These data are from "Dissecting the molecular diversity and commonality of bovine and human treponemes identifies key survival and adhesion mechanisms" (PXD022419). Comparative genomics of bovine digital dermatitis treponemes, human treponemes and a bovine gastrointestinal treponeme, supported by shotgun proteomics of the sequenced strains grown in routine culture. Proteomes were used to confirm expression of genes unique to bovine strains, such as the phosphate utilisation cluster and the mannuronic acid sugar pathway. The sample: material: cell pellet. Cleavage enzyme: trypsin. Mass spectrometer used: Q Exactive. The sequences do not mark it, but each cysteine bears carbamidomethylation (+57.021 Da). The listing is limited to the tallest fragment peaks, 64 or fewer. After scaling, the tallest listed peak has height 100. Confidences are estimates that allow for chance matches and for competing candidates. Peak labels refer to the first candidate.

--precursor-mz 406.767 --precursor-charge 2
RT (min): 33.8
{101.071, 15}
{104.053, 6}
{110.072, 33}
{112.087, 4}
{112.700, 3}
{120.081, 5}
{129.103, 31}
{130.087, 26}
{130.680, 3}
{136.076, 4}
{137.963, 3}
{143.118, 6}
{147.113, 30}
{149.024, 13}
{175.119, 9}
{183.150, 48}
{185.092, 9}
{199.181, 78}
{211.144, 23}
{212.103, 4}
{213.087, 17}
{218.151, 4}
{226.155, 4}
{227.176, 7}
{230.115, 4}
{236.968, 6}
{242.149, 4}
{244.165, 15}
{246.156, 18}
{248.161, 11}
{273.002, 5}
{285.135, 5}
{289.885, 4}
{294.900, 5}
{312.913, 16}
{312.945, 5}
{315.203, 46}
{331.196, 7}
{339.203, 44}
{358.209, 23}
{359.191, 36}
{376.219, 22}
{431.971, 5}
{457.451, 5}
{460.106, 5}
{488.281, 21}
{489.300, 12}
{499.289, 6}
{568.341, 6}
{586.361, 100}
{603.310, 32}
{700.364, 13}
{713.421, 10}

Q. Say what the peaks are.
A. 101.071 Imm-Q, 129.103 y1-H2O+, 130.087 y1-NH3+, 147.113 y1+, 183.150 internal-LP-CO, 199.181 a2+, 211.144 internal-LP, 212.103 internal-QT-H2O, 227.176 b2+, 230.115 internal-QT, 242.149 internal-IQ, 248.161 y2+, 339.203 internal-PIQ, 358.209 y3-H2O+, 359.191 y3-NH3+, 376.219 y3+, 489.300 y4+, 568.341 y5-H2O+, 586.361 y5+

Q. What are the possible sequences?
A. LLPIQTK (confidence 98%)

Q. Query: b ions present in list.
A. b2.

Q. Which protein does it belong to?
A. Pyruvate, phosphate dikinase (HMPREF9195_01459, A0AA87NQM2, Treponema medium), residues 611 to 617 (not unique: other genes encoding it, 1).

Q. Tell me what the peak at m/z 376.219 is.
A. The signal at m/z 376.219 is annotated y3+: the last 3 residues (QTK), charge 1+.

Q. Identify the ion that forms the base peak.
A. The signal at m/z 586.361 is annotated y5+: the last 5 residues (PIQTK), charge 1+.